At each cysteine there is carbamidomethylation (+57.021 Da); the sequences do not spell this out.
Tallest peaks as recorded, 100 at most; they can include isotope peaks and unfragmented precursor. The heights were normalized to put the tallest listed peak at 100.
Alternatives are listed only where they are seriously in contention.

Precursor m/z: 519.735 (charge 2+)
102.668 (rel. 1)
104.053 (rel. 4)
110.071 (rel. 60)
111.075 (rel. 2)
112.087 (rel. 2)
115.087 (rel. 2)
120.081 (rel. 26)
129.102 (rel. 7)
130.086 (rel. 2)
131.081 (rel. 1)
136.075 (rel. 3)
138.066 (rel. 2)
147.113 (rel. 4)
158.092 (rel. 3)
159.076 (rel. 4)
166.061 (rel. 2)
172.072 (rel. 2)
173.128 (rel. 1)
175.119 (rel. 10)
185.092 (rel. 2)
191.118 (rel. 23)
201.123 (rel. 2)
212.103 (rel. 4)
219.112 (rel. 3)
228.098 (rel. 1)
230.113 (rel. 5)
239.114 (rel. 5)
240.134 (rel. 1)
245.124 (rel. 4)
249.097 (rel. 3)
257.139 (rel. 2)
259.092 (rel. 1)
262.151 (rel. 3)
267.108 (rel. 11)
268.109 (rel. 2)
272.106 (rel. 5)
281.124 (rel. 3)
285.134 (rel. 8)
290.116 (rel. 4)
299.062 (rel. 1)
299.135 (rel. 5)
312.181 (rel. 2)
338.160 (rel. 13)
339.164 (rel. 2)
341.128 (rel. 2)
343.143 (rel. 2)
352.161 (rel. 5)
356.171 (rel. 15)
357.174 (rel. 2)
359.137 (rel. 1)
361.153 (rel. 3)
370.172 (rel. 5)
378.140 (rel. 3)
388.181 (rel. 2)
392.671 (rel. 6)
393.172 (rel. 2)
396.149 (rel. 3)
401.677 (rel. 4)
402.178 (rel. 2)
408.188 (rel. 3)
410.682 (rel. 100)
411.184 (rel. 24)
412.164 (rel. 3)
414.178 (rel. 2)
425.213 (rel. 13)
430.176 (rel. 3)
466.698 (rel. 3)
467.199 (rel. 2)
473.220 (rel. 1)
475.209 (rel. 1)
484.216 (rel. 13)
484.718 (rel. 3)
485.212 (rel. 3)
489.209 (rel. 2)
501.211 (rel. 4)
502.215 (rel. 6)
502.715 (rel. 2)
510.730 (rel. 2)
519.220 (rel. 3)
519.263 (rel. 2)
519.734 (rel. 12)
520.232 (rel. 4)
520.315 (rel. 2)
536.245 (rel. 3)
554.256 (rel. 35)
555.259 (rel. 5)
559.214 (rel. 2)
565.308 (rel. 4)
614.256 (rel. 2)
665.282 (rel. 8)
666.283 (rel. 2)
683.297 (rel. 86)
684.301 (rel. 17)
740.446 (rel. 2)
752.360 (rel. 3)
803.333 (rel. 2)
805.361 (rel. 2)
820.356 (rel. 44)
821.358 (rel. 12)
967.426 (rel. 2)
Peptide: AFHEEYSR
Match confidence: very high
PTMs: none
Molecular formula: C46H63N13O15
Share of listed intensity explained: 82%
Backbone bonds with an ion: 7 of 7
Source protein: Ubiquitin carboxyl-terminal hydrolase 28 (USP28, Q96RU2)
Neutral mass: 1037.455 Da
Order not fixed by the main ion series: none
Peak annotations:
175.119 y1
262.151 y2
425.213 y3
554.256 y4
683.297 y5
820.356 y6
410.682 y6++
967.426 y7
484.216 y7++
219.112 b2
356.171 b3
485.212 b4
614.256 b5
158.092 y1-NH3
245.124 y2-NH3
408.188 y3-NH3
536.245 y4-H2O
665.282 y5-H2O
803.333 y6-NH3
401.677 y6-H2O++
475.209 y7-H2O++
338.160 b3-H2O
191.118 a2
510.730 precursor-H2O++
519.734 precursor++
239.114 internal HE-CO
249.097 internal HE-H2O
257.139 internal FH-CO
259.092 internal EE
267.108 internal HE
285.134 internal FH
378.140 internal HEE-H2O
396.149 internal HEE
414.178 internal FHE
559.214 internal HEEY
110.071 imm H
112.087 imm R-NH3
120.081 imm F
136.075 imm Y
111.075 imm H M+1
268.109 internal HE M+1
339.164 b3-H2O M+1
357.174 b3 M+1
402.178 y6-H2O++ M+1
411.184 y6++ M+1
484.718 y7++ M+1
520.232 precursor++ M+1
555.259 y4 M+1
666.283 y5-H2O M+1
684.301 y5 M+1
821.358 y6 M+1

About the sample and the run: Origin (species): Homo sapiens. Conditions of this sample: material: right atrium biopsy; clinical group: mitral valve regurgitation; fraction: 3. The protease used was trypsin. Mass spectrometer: Q Exactive. Fragmentation method: HCD.